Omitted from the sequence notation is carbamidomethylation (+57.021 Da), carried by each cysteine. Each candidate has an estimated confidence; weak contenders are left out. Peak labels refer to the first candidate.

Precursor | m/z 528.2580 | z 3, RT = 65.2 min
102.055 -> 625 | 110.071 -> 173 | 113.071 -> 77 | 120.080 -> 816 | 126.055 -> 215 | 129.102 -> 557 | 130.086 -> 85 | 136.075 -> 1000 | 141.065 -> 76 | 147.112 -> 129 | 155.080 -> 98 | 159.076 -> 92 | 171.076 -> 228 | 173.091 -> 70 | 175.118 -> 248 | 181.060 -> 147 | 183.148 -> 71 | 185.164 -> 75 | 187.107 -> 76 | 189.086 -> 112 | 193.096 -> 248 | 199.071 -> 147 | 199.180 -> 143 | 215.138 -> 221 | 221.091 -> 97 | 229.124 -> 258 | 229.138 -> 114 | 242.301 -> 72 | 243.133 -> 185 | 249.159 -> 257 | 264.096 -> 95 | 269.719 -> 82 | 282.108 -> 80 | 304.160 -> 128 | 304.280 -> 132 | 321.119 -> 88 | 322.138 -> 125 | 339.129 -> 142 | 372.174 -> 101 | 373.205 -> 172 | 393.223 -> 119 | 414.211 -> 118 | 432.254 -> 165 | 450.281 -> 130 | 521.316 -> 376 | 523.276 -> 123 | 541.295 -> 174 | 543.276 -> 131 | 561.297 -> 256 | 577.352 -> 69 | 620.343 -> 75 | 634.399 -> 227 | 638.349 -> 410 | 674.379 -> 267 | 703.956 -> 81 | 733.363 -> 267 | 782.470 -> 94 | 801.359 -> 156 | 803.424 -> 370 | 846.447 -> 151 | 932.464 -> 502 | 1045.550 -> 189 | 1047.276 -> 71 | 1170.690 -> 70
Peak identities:
m/z 175.118: y1 +R
m/z 304.160: y2 +E
m/z 432.254: y3 +K
m/z 561.297: y4 +E
m/z 674.379: y5 +L
m/z 803.424: y6 +E
m/z 932.464: y7 +E
m/z 1045.550: y8 +L
m/z 523.276: y8²⁺
m/z 199.071: b2-H2O
m/z 102.055: a1
m/z 189.086: a2
m/z 322.138: int TGY
m/z 372.174: int LEE
m/z 136.075: imm. Y
Candidate: ESTGYLEELEKER (confidence 0.99)
Modifications: none; Elemental formula: C67H107N17O27; Calculated mass: 1581.7522 Da; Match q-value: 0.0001; Protein's organism: Homo sapiens; Residues whose order the peaks leave open: E1-Y5
Another precursor seems to contribute: KADVEEEFLAFRK (3+, m/z 527.95): y1 147.112, y3 450.281, y4 521.316, b5 543.276, y5 634.399, b7 801.359

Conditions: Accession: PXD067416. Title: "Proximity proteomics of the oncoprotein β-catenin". This one is from Homo sapiens. Recorded for this sample: strain: HEK293T; material: cells, streptavidin pull-down of biotinylated proteins; treatment: biotin; dose: 500 µM biotin; time: 0.5 h biotin labelling; medium: DMEM with 10% fetal bovine serum. The peptides result from digestion with trypsin. The instrument was LTQ Orbitrap Velos, and the fragmentation method was HCD.